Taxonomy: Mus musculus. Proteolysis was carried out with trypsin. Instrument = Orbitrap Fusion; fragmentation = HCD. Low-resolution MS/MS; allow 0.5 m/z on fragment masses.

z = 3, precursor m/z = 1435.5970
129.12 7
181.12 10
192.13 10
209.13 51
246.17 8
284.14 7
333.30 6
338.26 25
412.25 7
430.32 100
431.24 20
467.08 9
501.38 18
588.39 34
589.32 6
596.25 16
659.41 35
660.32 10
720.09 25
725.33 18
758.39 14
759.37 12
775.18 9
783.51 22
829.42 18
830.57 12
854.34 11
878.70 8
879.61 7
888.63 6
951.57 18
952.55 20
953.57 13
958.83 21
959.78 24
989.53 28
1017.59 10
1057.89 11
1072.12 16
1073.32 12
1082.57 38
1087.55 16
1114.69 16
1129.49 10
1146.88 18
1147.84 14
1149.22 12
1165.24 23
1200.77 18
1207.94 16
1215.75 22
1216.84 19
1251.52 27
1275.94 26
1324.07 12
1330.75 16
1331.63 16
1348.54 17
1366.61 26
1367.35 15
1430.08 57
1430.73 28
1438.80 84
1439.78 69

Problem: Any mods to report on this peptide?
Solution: Nope.

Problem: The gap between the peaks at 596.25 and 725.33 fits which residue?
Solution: Gap: 129.08 | Match: glutamate (E) | Residue mass: 129.04

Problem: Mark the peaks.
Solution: 430.32 y4 | 209.13 b2 | 659.41 y7 | 588.39 y6 | 1430.73 b24(2+) | 1275.94 y24(2+) | 338.26 b3 | 1165.24 b19(2+) | 1215.75 y12 | 431.24 y4 13C | 1216.84 y12 13C | 1200.77 b20(2+) | 501.38 y5 | 1146.88 y22(2+) | 829.42 y9 | 725.33 b6 | 596.25 b5 | 1330.75 y13 | 1331.63 y13 13C | 1072.12 b17(2+) | 1087.55 y11 | 758.39 y8 | 830.57 y9 13C | 854.34 b7 | 660.32 y7 13C | 181.12 a2 | 246.17 y2 | 878.70 b14(2+) | 412.25 y4-H2O | 129.12 y1-H2O | 589.32 y6 13C | 333.30 y3

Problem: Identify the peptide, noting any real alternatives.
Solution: AHEEEEEEEEENRDEEEGEATTEEDDKEEAVASAPSVK, 0.99

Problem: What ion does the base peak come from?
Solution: The signal at m/z 430.32 corresponds to y4, namely the last 4 residues (PSVK), charge 1+.

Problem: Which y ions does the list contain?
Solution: y2, y3, y4, y5, y6, y7, y8, y9, y11, y12, y13, y22 and y24.